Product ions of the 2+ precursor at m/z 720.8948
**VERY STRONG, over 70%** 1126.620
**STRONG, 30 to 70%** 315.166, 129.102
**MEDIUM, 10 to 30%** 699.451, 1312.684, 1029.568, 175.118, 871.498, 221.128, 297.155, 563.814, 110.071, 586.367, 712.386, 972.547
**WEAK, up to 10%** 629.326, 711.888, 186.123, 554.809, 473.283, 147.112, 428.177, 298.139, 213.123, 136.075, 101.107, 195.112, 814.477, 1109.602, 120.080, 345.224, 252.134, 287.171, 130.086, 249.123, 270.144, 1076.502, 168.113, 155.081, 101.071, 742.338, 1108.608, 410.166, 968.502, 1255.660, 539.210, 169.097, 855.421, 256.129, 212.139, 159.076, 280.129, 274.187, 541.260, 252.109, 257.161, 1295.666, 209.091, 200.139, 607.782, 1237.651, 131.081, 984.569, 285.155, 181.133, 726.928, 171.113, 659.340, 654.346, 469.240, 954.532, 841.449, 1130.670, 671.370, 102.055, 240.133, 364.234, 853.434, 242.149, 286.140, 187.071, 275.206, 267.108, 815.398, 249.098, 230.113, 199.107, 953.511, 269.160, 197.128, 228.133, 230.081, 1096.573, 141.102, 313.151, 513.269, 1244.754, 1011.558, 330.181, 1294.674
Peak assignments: y1 +R (175.118), y2 +V (274.187), y3 +A (345.224), y4 +Q (473.283), y5 +I (586.367), y6 +I (699.451), y7 +D (814.477), y8 +G (871.498), y9 +T (972.547), y10 +G (1029.568), y11 +P (1126.620), y11²⁺ (563.814), y12 +E (1255.660), y13 +G (1312.684), b2 +KG (186.123), b3 +E (315.166), b5 +PG (469.240), b8 +TGD (742.338), b9 +I (855.421), b10 +I (968.502), y2-NH3 (257.161), y9-H2O (954.532), y10-H2O (1011.558), y11-H2O (1108.608), y11-NH3 (1109.602), y11-H2O²⁺ (554.809), y12-H2O (1237.651), y13-H2O (1294.674), y13-NH3 (1295.666), b2-H2O (168.113), b2-NH3 (169.097), b3-H2O (297.155), b3-NH3 (298.139), a1 (101.107), a3 (287.171), p-H2O²⁺ (711.888), p-NH3²⁺ (712.386), internal GT-CO (131.081), internal PG (155.081), internal GT (159.076), internal AV (171.113), internal GE (187.071), internal IQ (242.149), internal PGT (256.129), internal GDI (286.140), internal PGTG (313.151), internal PGTGD (428.177), internal PGTGDI (541.260), imm. Q (101.071), imm. E (102.055)
Rank 1: KGEPGTGDIIQAVR (prob. 99%)
Mods: none | Formula: C61H105N19O21 | Calculated mass: 1439.7732 Da | Precursor error: +1.3 ppm | Matched intensity: 68% | Bonds covered: 13 of 13 | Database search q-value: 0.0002 | From protein: Pyridoxal 5'-phosphate synthase subunit PdxS (pdxS, A0A0S3UJQ7) | Residues: 148-161 | Species: Prevotella intermedia | Termini: one end was not made by the enzyme | Order taken from the database: none

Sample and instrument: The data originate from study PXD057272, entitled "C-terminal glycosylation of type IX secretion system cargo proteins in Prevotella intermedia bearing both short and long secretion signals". Derived from Prevotella intermedia ATCC 25611 = DSM 20706. The sample: strain: ATCC 25611; medium: brain-heart infusion and tryptic soy broth with hemin, vitamin K and cysteine; time: 24 h growth. Proteolytic enzyme: trypsin. MS/MS acquired on Orbitrap Fusion Lumos.